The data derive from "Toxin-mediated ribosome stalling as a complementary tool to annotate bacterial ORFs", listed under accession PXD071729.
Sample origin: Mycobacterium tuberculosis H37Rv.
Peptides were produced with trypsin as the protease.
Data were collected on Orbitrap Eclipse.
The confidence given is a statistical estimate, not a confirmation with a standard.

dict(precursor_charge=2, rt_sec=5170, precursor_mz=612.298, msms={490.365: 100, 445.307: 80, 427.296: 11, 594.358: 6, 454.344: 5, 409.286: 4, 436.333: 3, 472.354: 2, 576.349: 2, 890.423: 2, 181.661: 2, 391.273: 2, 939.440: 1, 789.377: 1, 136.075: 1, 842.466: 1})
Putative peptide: FSVTGEDAIER, 60% or other, 40%
Labelled peaks: y7+ (789.377); y8+ (890.423)